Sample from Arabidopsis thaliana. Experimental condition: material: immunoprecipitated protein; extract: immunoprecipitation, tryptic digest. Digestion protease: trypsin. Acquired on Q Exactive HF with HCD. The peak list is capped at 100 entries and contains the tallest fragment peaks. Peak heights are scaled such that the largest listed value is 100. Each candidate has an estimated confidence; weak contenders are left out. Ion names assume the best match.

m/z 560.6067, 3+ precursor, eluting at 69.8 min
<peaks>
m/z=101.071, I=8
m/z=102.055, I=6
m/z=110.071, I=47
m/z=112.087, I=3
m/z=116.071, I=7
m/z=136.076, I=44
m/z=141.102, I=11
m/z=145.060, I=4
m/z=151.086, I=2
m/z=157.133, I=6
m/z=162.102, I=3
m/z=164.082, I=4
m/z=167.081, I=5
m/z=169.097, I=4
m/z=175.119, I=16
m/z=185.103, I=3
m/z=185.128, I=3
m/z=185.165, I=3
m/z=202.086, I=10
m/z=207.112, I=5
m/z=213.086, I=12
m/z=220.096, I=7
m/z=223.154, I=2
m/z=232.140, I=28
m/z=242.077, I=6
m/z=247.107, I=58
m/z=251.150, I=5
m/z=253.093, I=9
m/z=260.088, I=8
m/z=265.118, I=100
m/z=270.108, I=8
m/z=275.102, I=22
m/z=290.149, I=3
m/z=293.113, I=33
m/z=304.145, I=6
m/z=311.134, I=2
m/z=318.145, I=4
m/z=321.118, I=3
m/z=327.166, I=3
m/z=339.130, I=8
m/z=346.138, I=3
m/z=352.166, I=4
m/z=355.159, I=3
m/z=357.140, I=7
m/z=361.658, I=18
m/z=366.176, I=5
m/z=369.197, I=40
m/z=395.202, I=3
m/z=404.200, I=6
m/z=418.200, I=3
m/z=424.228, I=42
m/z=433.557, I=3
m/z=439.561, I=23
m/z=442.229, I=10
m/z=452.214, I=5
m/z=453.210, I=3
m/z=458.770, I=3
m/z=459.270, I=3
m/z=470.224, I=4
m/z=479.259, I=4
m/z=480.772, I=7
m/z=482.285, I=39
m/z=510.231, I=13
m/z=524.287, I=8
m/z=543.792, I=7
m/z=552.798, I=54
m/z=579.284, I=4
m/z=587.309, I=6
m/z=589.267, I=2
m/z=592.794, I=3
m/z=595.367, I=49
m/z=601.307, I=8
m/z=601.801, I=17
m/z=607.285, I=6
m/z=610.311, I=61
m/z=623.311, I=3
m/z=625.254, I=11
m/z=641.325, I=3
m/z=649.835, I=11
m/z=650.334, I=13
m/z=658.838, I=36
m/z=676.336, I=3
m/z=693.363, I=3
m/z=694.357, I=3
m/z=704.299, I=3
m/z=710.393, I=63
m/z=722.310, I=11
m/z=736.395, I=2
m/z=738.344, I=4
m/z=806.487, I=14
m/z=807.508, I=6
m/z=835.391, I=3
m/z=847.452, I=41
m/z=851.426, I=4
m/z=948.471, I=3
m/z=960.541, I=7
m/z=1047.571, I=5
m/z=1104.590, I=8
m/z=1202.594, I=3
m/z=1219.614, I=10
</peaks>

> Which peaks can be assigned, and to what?
175.119 y1
232.140 y2
369.197 y3
185.103 y3(2+)
482.285 y4
595.367 y5
710.393 y6
847.452 y7
424.228 y7(2+)
960.541 y8
480.772 y8(2+)
1047.571 y9
524.287 y9(2+)
1104.590 y10
552.798 y10(2+)
693.363 y6-NH3
543.792 y10-H2O(2+)
601.307 y11-NH3(2+)
102.055 a1
366.176 internal LHD
395.202 internal GSLH
453.210 internal SLHD
479.259 internal LHDI
110.071 imm. H
112.087 imm. R-NH3

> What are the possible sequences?
EFANNGSLHDILHGR
Posterior probability: 90%

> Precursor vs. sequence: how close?
The calculated value is m/z 560.6131, and the resulting error is -11.5 ppm.

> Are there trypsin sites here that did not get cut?
Count: 0.